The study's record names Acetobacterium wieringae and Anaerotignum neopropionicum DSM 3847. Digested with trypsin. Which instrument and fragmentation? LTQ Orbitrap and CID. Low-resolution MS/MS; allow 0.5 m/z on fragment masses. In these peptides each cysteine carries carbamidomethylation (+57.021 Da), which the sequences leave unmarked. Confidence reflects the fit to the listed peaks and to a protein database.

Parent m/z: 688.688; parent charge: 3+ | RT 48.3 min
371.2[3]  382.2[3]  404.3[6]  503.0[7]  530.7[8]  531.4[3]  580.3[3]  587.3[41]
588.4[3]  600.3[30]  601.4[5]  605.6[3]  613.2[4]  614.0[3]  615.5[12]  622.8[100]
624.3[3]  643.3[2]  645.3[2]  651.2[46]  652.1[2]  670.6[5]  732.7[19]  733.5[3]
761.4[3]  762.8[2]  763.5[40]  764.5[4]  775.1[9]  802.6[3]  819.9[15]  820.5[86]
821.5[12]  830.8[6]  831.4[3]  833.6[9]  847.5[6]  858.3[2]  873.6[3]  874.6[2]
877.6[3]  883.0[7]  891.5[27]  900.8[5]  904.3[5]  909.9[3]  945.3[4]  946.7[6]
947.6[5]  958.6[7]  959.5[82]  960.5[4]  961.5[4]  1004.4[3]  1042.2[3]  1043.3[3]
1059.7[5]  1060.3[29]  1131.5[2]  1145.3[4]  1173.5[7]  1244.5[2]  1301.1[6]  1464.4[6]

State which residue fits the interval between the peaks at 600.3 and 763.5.
Gap 163.2: tyrosine (Y), residue mass 163.1.

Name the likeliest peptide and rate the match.
GLEACMIEGVLAGYPVTGVK
ID confidence: 0.99

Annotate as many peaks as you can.
371.2: b4; 404.3: y4; 530.7: b10^2; 587.3: b11^2; 600.3: y6; 601.4: y6+i; 622.8: b12^2; 651.2: b13^2; 732.7: b14^2; 763.5: y7; 764.5: y7+i; 775.1: b7; 820.5: y8; 821.5: y8+i; 847.5: y16^2; 883.0: y17^2; 891.5: y9; 904.3: b8; 909.9: b18^2; 959.5: b19^2; 1060.3: b10; 1173.5: b11; 1244.5: b12

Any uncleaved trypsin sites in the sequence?
Zero.